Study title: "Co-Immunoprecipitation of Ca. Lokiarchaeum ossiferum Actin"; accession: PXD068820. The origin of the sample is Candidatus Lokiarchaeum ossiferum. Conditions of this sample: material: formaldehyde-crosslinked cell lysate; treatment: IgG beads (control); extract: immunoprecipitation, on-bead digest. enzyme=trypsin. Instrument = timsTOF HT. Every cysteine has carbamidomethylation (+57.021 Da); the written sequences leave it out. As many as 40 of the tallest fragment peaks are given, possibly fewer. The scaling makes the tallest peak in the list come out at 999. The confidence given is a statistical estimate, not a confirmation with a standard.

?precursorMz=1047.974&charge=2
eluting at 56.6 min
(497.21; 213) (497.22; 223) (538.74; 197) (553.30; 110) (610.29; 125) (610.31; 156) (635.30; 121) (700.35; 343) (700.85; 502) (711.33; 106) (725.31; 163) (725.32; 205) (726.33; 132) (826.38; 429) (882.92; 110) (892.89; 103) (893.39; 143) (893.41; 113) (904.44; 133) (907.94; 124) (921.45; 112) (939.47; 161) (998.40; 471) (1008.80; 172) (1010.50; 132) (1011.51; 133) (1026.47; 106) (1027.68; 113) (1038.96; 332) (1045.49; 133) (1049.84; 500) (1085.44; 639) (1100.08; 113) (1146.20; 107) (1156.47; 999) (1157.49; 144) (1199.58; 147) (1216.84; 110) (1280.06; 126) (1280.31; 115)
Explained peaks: 610.29 -> y5, 725.31 -> y6 +D, 998.40 -> y9 +GDT, 1085.44 -> y10 +S, 1156.47 -> y11 +A, 892.89 -> y16^2, 497.22 -> b3 +YFW, 610.31 -> b4 +I, 725.32 -> b5 +D, 826.38 -> b6 +T, 939.47 -> b7 +L, 1010.50 -> b8 +A, 921.45 -> b7-18, 1038.96 -> p-18^2, 893.39 -> y16^2 iso1
Rank 1: YFWIDTLASGDTDQDGYK [near certain]
Modifications: none
Formula: C95H131N21O33
From protein: VCBS repeat-containing protein (NEF87_004126, A0ABY6HWT4)
Position in protein: 1228-1245
Protein's organism: Candidatus Lokiarchaeum
Residues the ladder does not order: Y1-F2, G10-T12, Q14-K18